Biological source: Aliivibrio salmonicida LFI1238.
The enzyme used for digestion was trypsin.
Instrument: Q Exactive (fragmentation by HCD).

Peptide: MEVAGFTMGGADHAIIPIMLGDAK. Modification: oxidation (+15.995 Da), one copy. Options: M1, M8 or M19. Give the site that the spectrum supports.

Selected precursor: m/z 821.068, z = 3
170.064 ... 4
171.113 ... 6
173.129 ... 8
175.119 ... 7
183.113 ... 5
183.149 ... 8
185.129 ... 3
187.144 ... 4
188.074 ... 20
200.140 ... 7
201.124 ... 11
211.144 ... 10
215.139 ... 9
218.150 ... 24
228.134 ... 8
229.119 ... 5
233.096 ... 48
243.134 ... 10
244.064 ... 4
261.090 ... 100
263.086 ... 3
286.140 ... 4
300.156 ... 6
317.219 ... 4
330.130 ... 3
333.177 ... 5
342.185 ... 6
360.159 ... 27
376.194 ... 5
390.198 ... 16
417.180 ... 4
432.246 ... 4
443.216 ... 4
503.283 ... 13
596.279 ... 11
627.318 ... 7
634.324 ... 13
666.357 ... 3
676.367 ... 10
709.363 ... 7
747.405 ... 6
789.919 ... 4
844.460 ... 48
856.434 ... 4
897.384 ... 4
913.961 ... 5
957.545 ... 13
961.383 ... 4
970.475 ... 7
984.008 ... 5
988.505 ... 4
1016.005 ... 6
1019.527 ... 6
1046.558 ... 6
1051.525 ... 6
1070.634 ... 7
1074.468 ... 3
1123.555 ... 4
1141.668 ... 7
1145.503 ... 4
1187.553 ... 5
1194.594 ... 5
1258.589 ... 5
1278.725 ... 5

The evidence from b2 at 261.090, b3 at 360.159 and y21++ at 1051.525 fits M8 and not M1. y6 at 634.324, y8 at 844.460 and y9 at 957.545 will fit M8 but will not fit M19. The peptide is MEVAGFTM(ox)GGADHAIIPIMLGDAK, with the modification on M8.

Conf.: 99%
Ion assignments: 171.113 -> int. VA, 183.149 -> int. IP-CO, 185.129 -> int. AI, 200.140 -> y2-H2O, 201.124 -> y2-NH3, 211.144 -> int. IP, 218.150 -> y2, 228.134 -> int. VAG, 229.119 -> int. EV, 233.096 -> a2, 261.090 -> b2, 286.140 -> int. LGD, 300.156 -> int. EVA, 333.177 -> y3, 342.185 -> int. PIM, 360.159 -> b3, 390.198 -> y4, 417.180 -> int. MLGD, 503.283 -> y5, 627.318 -> int. PIMLGD, 634.324 -> y6, 747.405 -> y7, 789.919 -> y16++, 844.460 -> y8, 913.961 -> y18++, 957.545 -> y9, 984.008 -> y20-CH4SO++, 1016.005 -> y20++, 1019.527 -> y21-CH4SO++, 1051.525 -> y21++, 1070.634 -> y10, 1141.668 -> y11, 1278.725 -> y12